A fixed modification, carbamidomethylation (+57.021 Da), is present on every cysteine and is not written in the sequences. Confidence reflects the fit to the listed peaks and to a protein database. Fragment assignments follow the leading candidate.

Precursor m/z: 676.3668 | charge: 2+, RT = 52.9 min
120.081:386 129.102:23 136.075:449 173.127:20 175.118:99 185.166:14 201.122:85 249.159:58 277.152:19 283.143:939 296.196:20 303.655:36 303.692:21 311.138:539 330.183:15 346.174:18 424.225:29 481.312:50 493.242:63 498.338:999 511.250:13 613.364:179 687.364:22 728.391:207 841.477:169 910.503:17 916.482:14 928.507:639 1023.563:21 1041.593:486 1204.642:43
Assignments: 120.081 (immonium F), 136.075 (immonium Y), 173.127 (int. LS-CO), 175.118 (y1), 201.122 (int. LS), 249.159 (int. YL-CO), 277.152 (int. YL), 283.143 (a2), 311.138 (b2), 424.225 (b3), 481.312 (y4-NH3), 493.242 (b4-H2O), 498.338 (y4), 511.250 (b4), 613.364 (y5), 728.391 (y6), 841.477 (y7), 910.503 (y8-H2O), 928.507 (y8), 1041.593 (y9), 1204.642 (y10)
ID: FYLSLDDPLLR [very high, 99%]
Modified residues: none; Formula: C64H98N14O18; Monoisotopic mass: 1350.7184 Da; Share of listed intensity explained: 96%; Cleavages seen: 8 of 10; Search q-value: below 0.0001; Neutral mass: 1350.719 Da

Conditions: Origin (species): Burkholderia sp. H5.7(2011). Proteins were subjected to digestion with trypsin. Measured on Q Exactive.